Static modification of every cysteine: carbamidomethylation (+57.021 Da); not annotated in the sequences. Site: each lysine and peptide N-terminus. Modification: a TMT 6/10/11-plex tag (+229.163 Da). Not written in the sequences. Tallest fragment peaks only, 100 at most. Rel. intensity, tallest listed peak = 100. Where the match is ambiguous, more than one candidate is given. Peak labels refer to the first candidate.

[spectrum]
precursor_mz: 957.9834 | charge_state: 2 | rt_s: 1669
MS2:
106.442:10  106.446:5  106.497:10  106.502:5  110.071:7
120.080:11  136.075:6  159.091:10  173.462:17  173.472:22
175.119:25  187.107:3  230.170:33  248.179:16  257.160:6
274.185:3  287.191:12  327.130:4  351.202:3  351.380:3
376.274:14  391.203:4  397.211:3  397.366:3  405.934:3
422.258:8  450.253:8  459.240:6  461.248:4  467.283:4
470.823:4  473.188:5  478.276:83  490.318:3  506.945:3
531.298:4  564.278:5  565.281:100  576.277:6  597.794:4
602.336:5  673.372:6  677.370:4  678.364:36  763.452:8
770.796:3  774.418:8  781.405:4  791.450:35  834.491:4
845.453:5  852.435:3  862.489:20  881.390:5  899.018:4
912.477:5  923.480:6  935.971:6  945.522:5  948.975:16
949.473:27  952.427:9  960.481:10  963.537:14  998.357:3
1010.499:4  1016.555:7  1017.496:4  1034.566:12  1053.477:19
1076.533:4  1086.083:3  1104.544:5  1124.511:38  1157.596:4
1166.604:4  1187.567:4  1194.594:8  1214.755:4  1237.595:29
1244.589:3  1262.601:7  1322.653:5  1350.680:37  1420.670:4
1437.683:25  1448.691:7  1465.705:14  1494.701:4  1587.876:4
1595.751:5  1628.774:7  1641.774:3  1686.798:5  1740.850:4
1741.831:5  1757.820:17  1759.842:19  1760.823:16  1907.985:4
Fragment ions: 565.281 (b3) | 478.276 (y4) | 1124.511 (y10) | 1350.680 (y12) | 678.364 (b4) | 791.450 (b5) | 230.170 (whole tag) | 1237.595 (y11) | 949.473 (precursor-NH3++) | 1437.683 (b11) | 175.119 (y1) | 862.489 (b6) | 1053.477 (y9) | 948.975 (precursor-H2O++) | 1465.705 (y13) | 963.537 (b7) | 287.191 (b1) | 1034.566 (b8) | 120.080 (imm(F)) | 952.427 (y8) | 450.253 (b2) | 422.258 (a2) | 763.452 (a5) | 1194.594 (b9) | 1016.555 (b8-H2O) | 1448.691 (y13-NH3) | 1628.774 (y14) | 257.160 (y2-NH3) | 576.277 (y5-NH3) | 136.075 (imm(Y)) | 945.522 (b7-H2O) | 1322.653 (b10) | 881.390 (y7) | 1740.850 (b14) | 834.491 (a6) | 1494.701 (b12) | 461.248 (y4-NH3) | 1166.604 (a9) | 274.185 (y2) | 1641.774 (b13)
Rank 1: GYDIIATACQDGFVR
Certainty: 99%
Runners-up: -
Share of listed intensity explained: 66%
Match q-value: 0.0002
Measured neutral mass: 1913.952 Da

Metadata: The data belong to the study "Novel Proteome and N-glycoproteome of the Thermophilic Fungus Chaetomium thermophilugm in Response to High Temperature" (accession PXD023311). Sample from Thermochaetoides thermophila. Proteins were cut into peptides with trypsin. MS/MS on Q Exactive Plus, fragmentation by HCD.